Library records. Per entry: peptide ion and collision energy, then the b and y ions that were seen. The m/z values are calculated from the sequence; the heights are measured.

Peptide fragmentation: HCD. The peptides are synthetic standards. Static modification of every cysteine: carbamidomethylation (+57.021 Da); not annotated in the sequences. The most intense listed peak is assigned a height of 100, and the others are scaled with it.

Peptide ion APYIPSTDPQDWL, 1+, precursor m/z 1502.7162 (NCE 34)
169.097	34	b2
318.181	4	y2
332.160	100	b3
445.245	33	b4
542.297	3	b5
561.267	3	y4
658.320	75	y5
773.346	3	y6
845.404	8	b8
1058.479	31	y9

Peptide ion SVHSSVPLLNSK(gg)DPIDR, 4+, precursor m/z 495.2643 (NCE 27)
175.119	10	y1
187.108	1	b2
250.645	25	y4++
290.146	15	y2
299.153	3	b6++
308.158	3	y5++
324.167	8	b3
347.680	37	b7++
403.230	9	y3
404.222	6	b8++
411.199	10	b4
429.227	7	y6++
455.249	3	b12+++
460.764	4	b9++
461.253	41	y11+++
472.743	26	y7++
498.231	19	b5
500.283	100	y4
529.765	33	y8++
552.297	1	y14+++
586.307	43	y9++
597.299	45	b6
615.310	40	y5
642.849	13	y10++
682.370	2	b12++
691.375	63	y11++
694.352	3	b7
739.884	1	b13++
788.410	1	b14++
807.436	24	b8
857.448	8	y6
920.520	2	b9
944.480	10	y7
1058.522	8	y8
1171.607	4	y9

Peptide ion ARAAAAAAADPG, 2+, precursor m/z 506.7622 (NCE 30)
173.092	100	y2
288.119	12	y3
292.169	5	b7++
327.688	7	b8++
363.206	2	b9++
441.257	1	b5
512.294	4	b6
583.331	14	b7
654.368	11	b8
725.405	14	b9
840.432	93	b10

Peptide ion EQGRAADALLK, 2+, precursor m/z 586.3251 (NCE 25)
147.113	70	y1
258.108	3	b2
260.197	52	y2
373.281	5	y3
400.188	17	b8++
444.318	79	y4
456.730	26	b9++
457.775	2	y9++
471.231	5	b4
513.272	7	b10++
521.804	55	y10++
559.345	4	y5
613.305	2	b6
630.382	3	y6
701.419	6	y7
728.332	85	b7
799.369	32	b8
912.453	100	b9
914.542	5	y9
1025.537	86	b10

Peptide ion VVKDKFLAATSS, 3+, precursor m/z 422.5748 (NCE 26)
106.050	100	y1
193.082	30	y2
199.144	39	b2
294.130	1	y3
327.239	1	b3
359.218	4	b6++
415.760	4	b7++
442.266	5	b4
451.279	6	b8++
486.797	11	b9++
537.321	13	b10++
570.361	4	b5
580.837	7	b11++
717.429	2	b6
830.513	3	b7
901.551	4	b8
972.588	4	b9

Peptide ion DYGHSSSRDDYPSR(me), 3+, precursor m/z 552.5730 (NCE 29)
189.135	4	y1
279.098	8	b2
336.119	1	b3
373.219	8	y3
445.691	1	b8++
473.178	5	b4
503.205	4	b9++
505.239	4	y8++
536.283	21	y4
548.755	21	y9++
560.210	3	b5
560.718	15	b10++
592.271	89	y10++
642.250	3	b11++
651.310	3	y5
660.800	23	y11++
689.311	100	y12++
734.274	1	b7
766.337	3	y6

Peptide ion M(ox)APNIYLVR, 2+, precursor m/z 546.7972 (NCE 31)
175.119	8	y1
219.080	20	b2
274.187	4	y2
316.133	1	b3
387.271	7	y3
437.761	38	y7++
473.279	1	y8++
550.335	19	y4
663.419	13	y5
777.462	16	y6
874.515	100	y7
945.552	6	y8

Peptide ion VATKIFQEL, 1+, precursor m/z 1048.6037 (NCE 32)
171.113	9	b2
272.160	16	b3
400.255	39	b4
513.340	100	b5
660.408	41	b6
777.451	13	y6
788.466	21	b7
878.498	10	y7
917.509	21	b8

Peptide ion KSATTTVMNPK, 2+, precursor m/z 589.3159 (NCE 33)
147.113	24	y1
216.134	14	b2
244.166	100	y2
287.171	10	b3
358.208	32	y3
489.249	34	y4
525.268	7	y10++
588.317	13	y5
590.314	6	b6
689.365	35	y6
790.413	30	y7
820.423	13	b8
891.460	41	y8
934.466	31	b9
962.498	49	y9
1031.519	13	b10
1049.530	82	y10